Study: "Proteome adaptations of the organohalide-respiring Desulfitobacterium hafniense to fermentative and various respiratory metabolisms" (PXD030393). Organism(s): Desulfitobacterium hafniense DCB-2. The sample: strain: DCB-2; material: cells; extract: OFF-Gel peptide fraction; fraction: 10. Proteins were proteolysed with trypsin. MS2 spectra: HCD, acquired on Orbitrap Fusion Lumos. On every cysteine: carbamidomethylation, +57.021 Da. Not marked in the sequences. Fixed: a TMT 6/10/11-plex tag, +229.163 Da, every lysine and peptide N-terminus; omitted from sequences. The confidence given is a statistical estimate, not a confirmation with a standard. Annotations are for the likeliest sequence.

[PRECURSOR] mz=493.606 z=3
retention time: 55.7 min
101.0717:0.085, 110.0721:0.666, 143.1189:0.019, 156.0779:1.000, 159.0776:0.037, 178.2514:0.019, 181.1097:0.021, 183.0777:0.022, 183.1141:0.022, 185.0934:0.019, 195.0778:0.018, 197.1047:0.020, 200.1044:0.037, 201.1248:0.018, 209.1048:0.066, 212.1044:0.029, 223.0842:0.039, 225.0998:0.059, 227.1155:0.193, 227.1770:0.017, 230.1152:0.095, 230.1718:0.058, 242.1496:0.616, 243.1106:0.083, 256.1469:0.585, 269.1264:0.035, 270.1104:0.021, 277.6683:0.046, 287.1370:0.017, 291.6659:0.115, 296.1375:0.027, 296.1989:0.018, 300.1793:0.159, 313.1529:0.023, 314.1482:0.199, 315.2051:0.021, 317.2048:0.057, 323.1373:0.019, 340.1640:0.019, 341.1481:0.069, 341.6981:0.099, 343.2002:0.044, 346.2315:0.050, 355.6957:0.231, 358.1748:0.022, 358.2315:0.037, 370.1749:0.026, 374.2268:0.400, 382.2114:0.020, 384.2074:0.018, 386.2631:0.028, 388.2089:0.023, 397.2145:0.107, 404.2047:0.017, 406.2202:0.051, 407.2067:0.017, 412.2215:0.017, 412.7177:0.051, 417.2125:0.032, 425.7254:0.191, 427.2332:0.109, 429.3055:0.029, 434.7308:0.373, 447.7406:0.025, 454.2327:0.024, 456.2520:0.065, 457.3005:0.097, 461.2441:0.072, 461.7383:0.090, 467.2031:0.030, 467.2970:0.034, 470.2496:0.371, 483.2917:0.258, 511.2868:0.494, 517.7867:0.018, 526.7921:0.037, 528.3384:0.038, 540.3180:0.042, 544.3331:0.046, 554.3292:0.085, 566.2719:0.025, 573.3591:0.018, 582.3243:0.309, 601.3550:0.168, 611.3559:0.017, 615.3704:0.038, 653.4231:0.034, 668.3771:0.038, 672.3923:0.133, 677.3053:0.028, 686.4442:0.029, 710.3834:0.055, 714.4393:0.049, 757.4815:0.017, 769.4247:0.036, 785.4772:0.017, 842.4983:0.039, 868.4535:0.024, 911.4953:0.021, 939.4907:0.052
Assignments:
m/z 156.08: y1 +H
m/z 227.12: y2 +A
m/z 314.15: y3 +S
m/z 427.23: y4 +L
m/z 540.32: y5 +L
m/z 611.36: y6 +A
m/z 668.38: y7 +G
m/z 769.42: y8 +T
m/z 388.21: y12+++
m/z 317.20: b1 +S
m/z 374.23: b2 +G
m/z 511.29: b3 +H
m/z 256.15: b3++
m/z 582.32: b4 +A
m/z 291.67: b4++
m/z 710.38: b5 +Q
m/z 355.70: b5++
m/z 406.22: b6++ +T
m/z 868.45: b7 +G
m/z 434.73: b7++
m/z 939.49: b8 +A
m/z 470.25: b8++
m/z 526.79: b9++ +L
m/z 209.10: y2-H2O
m/z 296.14: y3-H2O
m/z 397.21: b6-H2O++
m/z 425.73: b7-H2O++
m/z 461.24: b8-H2O++
m/z 461.74: b8-NH3++
m/z 517.79: b9-H2O++
m/z 346.23: a2
m/z 483.29: a3
m/z 554.33: a4
m/z 911.50: a8
m/z 159.08: internal TG
m/z 183.11: internal LS-H2O
m/z 200.10: internal AQ
m/z 201.12: internal LS
m/z 212.10: internal QT-H2O
m/z 227.18: internal LL
m/z 230.12: internal QT
m/z 242.15: internal GAL
m/z 269.13: internal QTG-H2O
m/z 287.14: internal QTG
m/z 343.20: internal TGAL
m/z 358.17: internal AQTG
m/z 101.07: Imm-Q
m/z 110.07: Imm-H
m/z 230.17: intact tag
Plausible peptides:
1) SGHAQTGALLSAH [almost certain, 99%]
Formula: C60[13C]4H104N19[15N]O20 | Calculated mass: 1477.7840 Da | Explained intensity: 79% | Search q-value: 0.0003 | Peptide ends: one end was not made by the enzyme